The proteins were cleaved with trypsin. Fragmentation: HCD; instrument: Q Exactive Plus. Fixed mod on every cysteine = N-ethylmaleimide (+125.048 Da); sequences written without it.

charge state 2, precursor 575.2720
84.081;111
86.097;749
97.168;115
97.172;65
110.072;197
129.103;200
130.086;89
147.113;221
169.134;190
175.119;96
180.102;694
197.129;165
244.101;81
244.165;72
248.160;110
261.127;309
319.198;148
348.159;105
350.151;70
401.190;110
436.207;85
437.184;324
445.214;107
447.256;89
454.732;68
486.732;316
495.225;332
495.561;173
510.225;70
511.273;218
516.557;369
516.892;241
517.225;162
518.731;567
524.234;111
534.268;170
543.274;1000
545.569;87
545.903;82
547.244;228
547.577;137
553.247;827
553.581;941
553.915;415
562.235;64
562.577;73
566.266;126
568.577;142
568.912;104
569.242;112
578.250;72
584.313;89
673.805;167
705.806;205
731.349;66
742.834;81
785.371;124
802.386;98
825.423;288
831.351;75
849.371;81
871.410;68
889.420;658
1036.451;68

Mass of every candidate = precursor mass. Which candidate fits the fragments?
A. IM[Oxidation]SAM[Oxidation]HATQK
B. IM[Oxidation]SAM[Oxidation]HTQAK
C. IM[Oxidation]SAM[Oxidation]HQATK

C; IM[Oxidation]SAM[Oxidation]HQATK. A count of matched b and y ions gives 11 for A, 11 for B and 14 for C.

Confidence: 0.99
Peak identities:
m/z 147.113: y1
m/z 248.160: y2
m/z 319.198: y3
m/z 447.256: y4
m/z 584.313: y5
m/z 731.349: y6
m/z 802.386: y7
m/z 889.420: y8
m/z 445.214: y8++
m/z 1036.451: y9
m/z 518.731: y9++
m/z 261.127: b2
m/z 348.159: b3
m/z 831.351: b7
m/z 129.103: y1-H2O
m/z 130.086: y1-NH3
m/z 825.423: y8-CH4SO
m/z 871.410: y8-H2O
m/z 436.207: y8-H2O++
m/z 486.732: y9-CH4SO++
m/z 197.129: b2-CH4SO
m/z 401.190: b4-H2O
m/z 543.274: prec-CH4SO++
m/z 566.266: prec-H2O++
m/z 84.081: K-NH3 immonium
m/z 86.097: L/I immonium
m/z 110.072: H immonium